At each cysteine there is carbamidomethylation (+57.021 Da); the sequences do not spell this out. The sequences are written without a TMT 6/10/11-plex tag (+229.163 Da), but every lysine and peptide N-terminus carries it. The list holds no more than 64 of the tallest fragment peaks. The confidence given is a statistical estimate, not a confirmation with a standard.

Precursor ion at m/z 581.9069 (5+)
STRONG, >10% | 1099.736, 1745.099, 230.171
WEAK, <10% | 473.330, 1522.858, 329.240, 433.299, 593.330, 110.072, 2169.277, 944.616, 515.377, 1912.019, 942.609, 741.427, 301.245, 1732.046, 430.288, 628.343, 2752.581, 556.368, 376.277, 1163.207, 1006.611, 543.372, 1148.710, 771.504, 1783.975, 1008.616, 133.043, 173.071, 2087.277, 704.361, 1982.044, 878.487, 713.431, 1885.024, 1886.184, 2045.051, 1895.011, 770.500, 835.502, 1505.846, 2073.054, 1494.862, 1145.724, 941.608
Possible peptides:
  HFNIHTGEKPYECLQCGK - 0.90
Modifications: only the fixed ones
Chemical formula: C120[13C]12H204N31[15N]3O35S2
Calculated monoisotopic mass: 2904.4983 Da
Bond coverage: 8 of 17
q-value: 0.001
Precursor neutral mass: 2904.498 Da
Order taken from the database: H1-N3, T6-K9, P10-E12, C13-Q15
Explained peaks: 110.072 (immonium H) | 133.043 (immonium C(cam)) | 230.171 (cleaved tag) | 376.277 (y1) | 433.299 (y2) | 593.330 (y3) | 628.343 (b3) | 704.361 (y4-17) | 713.431 (a4) | 741.427 (b4) | 878.487 (b5) | 1494.862 (a9) | 1522.858 (b9) | 1912.019 (b12)

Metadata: The sample analysed here came from Homo sapiens. Recorded for this sample: strain: iPSC line with NKX2-1 GFP and SFTPC tdTomato reporters; material: iPSC-derived alveolar epithelial type 2 cells; genotype: doxycycline-inducible KRAS G12D in AAVS1; extract: whole proteome; tmt mix: doxycycline vs vehicle. Proteins were digested with trypsin. Instrument for these spectra: Q Exactive HF-X. The software merged each recognised isotope cluster into one peak at charge 1.